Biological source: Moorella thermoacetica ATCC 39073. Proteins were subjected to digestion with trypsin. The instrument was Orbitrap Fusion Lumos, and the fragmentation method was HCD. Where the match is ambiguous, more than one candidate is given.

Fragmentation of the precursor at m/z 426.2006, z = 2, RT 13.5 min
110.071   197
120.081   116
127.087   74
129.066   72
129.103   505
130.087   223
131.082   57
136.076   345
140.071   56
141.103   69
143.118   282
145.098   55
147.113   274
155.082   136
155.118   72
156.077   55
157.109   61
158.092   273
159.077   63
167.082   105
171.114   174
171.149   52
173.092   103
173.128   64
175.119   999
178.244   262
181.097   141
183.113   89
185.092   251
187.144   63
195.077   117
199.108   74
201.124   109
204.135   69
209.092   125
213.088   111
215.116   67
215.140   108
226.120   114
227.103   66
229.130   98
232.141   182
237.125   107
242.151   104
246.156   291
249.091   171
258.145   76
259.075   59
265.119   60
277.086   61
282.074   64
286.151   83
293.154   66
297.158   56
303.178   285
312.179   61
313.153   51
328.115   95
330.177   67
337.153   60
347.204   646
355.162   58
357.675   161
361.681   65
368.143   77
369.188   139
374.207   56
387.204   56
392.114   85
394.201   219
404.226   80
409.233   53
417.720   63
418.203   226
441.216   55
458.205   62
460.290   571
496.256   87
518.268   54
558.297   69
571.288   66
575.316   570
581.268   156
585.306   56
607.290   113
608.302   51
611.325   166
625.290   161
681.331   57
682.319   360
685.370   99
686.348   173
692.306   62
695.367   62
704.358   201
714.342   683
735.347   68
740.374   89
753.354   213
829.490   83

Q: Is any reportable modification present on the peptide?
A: Yes. Modification entry: oxidation on M1.

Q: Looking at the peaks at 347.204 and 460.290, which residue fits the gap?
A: gap=113.086; residue=leucine or isoleucine (L/I); residue mass=113.084

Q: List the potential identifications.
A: M[Oxidation]EDITAR
Estimated confidence: 99%

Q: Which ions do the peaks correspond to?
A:
y1-H2O	157.11
y1-NH3	158.09
y1	175.12
b2-CH4SO	213.09
y2-NH3	229.13
y2	246.16
a2	249.09
b2-H2O	259.08
b2	277.09
b3-CH4SO	328.12
y3-NH3	330.18
y3	347.20
b3	392.11
p-CH4SO²⁺	394.20
y4	460.29
y5	575.32
y6-H2O	686.35
y6	704.36